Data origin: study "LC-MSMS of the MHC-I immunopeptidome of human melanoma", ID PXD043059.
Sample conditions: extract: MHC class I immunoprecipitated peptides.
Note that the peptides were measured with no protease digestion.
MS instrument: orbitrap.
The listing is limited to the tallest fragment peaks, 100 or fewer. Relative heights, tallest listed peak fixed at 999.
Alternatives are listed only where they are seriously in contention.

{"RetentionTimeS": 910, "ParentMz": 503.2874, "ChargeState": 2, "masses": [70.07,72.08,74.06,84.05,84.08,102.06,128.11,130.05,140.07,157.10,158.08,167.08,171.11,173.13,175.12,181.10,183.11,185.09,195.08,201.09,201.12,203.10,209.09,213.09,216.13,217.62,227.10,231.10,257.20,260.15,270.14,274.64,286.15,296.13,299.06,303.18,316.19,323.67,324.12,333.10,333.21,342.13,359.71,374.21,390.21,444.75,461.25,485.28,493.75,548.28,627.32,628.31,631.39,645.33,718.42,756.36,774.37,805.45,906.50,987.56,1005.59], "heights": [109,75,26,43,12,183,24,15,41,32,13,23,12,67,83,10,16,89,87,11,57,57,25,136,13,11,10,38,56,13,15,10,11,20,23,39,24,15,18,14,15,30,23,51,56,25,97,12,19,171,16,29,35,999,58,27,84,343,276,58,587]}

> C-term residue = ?
It is arginine (R).

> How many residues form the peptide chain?
9 amino acid residues.

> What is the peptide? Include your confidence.
VTSSKISQR [almost certain, 99%]

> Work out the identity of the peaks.
72.08	imm. V
74.06	imm. T
84.05	imm. Q-NH3
84.08	imm. K-NH3
173.13	a2
175.12	y1
183.11	b2-H2O
201.12	b2
270.14	b3-H2O
286.15	y2-NH3
303.18	y2
359.71	y6^2
390.21	y3
444.75	y8-H2O^2
485.28	y4-H2O
631.39	y5
718.42	y6
805.45	y7
906.50	y8
Likely co-fragmented peptide: ETEPSSAQR (2+), giving b2 231.10, y3 374.21, y4 461.25, y5 548.28, y6 645.33, y7 774.37